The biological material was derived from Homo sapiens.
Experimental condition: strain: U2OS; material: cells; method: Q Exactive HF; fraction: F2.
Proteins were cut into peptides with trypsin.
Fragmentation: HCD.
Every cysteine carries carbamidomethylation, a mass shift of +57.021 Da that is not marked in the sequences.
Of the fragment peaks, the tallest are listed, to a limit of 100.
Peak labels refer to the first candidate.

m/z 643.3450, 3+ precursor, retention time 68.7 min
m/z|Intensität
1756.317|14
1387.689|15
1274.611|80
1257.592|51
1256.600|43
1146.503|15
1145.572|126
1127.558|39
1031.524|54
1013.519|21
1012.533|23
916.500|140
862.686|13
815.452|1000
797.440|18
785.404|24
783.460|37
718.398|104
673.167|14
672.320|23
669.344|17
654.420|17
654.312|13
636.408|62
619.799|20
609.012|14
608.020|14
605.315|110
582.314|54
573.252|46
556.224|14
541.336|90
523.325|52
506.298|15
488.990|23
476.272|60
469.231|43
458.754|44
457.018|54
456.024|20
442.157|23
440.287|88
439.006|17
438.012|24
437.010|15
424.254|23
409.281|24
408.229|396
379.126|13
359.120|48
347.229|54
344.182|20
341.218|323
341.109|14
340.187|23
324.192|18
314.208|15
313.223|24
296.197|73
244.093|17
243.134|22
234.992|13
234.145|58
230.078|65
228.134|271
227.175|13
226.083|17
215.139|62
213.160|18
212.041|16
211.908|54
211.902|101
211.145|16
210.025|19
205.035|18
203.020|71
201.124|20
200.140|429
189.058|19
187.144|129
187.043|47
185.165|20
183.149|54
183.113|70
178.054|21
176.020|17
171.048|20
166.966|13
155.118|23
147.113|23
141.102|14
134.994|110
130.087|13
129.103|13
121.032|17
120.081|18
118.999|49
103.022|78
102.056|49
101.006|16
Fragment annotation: 147.113 y1 +K; 234.145 y2 +S; 347.229 y3 +L; 476.272 y4 +E; 605.315 y5 +E; 718.398 y6 +L; 815.452 y7 +P; 408.229 y7²⁺; 916.500 y8 +T; 458.754 y8²⁺; 1031.524 y9 +D; 1145.572 y10 +N; 1274.611 y11 +E; 1387.689 y12 +I; 228.134 b2 +NL; 341.218 b3 +L; 440.287 b4 +V; 541.336 b5 +T; 654.420 b6 +I; 783.460 b7 +E; 1012.533 b9 +ND; 129.103 y1-H2O; 130.087 y1-NH3; 797.440 y7-H2O; 1013.519 y9-H2O; 1127.558 y10-H2O; 1256.600 y11-H2O; 1257.592 y11-NH3; 785.404 y14-H2O²⁺; 324.192 b3-NH3; 523.325 b5-H2O; 636.408 b6-H2O; 200.140 a2; 313.223 a3; 183.113 int VT-H2O; 183.149 int PL-CO; 185.165 int LV-CO; 187.144 int TI-CO; 201.124 int VT; 211.145 int PL; 213.160 int LV; 215.139 int TI; 226.083 int EN-H2O; 227.175 int LL; 230.078 int ND; 243.134 int IE; 244.093 int EN; 296.197 int LVT-H2O; 314.208 int LVT; 340.187 int PLE; 341.109 int END-H2O; 344.182 int TIE; 359.120 int END; 469.231 int PLEE; 582.314 int PLEEL; 669.344 int PLEELS; 102.056 imm E
Possible peptides:
#1 NLLVTIENDTPLEELSK (confident)
Elemental formula: C84H142N20O31; Error: -0.9 ppm; Intensity explained: 80%; Backbone bonds with an ion: 15 of 16; Protein: Zinc finger protein 200 (ZNF200, P98182); Residues: 217-233; Measured neutral mass: 1927.013 Da; Stretches of unproven order: N1-L2